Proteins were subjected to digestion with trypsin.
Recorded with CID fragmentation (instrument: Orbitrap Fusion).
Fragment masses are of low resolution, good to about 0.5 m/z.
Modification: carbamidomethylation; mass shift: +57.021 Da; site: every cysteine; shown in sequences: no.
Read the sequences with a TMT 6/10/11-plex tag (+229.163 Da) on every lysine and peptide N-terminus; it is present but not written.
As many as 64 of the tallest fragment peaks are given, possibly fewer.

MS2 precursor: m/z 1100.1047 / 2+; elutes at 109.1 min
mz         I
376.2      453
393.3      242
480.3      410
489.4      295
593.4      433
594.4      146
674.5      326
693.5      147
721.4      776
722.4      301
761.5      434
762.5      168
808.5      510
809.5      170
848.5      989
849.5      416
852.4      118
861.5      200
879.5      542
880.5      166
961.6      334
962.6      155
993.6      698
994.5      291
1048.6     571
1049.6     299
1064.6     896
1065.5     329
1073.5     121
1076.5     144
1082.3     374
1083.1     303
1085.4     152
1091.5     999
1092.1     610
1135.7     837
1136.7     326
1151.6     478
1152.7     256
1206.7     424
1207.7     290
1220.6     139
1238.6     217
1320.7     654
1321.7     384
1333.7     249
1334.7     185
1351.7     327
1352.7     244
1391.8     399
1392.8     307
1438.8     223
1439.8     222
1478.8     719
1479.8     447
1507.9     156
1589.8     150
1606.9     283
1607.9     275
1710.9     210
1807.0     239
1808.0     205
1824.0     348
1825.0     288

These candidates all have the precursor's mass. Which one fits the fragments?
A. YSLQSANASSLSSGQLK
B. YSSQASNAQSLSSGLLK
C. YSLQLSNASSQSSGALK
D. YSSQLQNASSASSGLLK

Select A (YSLQSANASSLSSGQLK).

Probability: 99%
Annotation:
- y1, 376.2
- y2, 489.4
- y4, 674.5
- y5, 761.5
- y6, 848.5
- y7, 961.6
- y8, 1048.6
- y9, 1135.7
- y10, 1206.7
- y11, 1320.7
- y12, 1391.8
- y13, 1478.8
- y14, 1606.9
- y16, 1807.0
- b1, 393.3
- b2, 480.3
- b3, 593.4
- b4, 721.4
- b5, 808.5
- b6, 879.5
- b7, 993.6
- b8, 1064.6
- b9, 1151.6
- b10, 1238.6
- b11, 1351.7
- b12, 1438.8
- b15, 1710.9
- b16, 1824.0
- y14-NH3, 1589.8
- b6-H2O, 861.5
- b10-H2O, 1220.6
- b11-H2O, 1333.7
- b13-H2O, 1507.9
- a4, 693.5
- precursor-H2O^2, 1091.5
- b3 isotope, 594.4
- b4 isotope, 722.4
- y5 isotope, 762.5
- b5 isotope, 809.5
- y6 isotope, 849.5
- b6 isotope, 880.5
- y7 isotope, 962.6
- b7 isotope, 994.5
- y8 isotope, 1049.6
- b8 isotope, 1065.5
- y9 isotope, 1136.7
- b9 isotope, 1152.7
- y10 isotope, 1207.7
- y11 isotope, 1321.7
- b11 isotope, 1352.7
- y12 isotope, 1392.8
- b12 isotope, 1439.8
- y13 isotope, 1479.8
- y14 isotope, 1607.9
- y16 isotope, 1808.0
- b16 isotope, 1825.0